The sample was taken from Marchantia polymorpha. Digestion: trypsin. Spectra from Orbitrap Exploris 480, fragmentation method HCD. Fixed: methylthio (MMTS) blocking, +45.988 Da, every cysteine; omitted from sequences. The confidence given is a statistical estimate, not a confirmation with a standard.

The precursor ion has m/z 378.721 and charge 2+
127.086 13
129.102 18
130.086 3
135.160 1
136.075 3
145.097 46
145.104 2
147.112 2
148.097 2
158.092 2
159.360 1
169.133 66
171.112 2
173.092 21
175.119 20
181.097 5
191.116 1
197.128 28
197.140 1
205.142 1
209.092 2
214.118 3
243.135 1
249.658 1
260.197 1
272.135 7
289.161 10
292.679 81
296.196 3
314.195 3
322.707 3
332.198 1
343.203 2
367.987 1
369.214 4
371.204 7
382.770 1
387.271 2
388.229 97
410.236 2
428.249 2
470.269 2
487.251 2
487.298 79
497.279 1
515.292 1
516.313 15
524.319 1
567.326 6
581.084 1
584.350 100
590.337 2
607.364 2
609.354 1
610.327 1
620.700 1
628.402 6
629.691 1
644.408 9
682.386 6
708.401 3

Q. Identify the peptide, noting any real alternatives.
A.
1) ATPVVNR (confidence 0.99)

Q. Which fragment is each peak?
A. y1 +R 175.12; y2 +N 289.16; y3 +V 388.23; y4 +V 487.30; y5 +P 584.35; y5++ 292.68; y6++ +T 343.20; b2 +AT 173.09; b4 +PV 369.21; y1-NH3 158.09; y2-NH3 272.14; y3-NH3 371.20; y4-NH3 470.27; y5-NH3 567.33; a2 145.10; internal PV-CO 169.13; internal PV 197.13; internal VN 214.12; internal PVV 296.20; internal PVVN 410.24

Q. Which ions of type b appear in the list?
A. b2 and b4.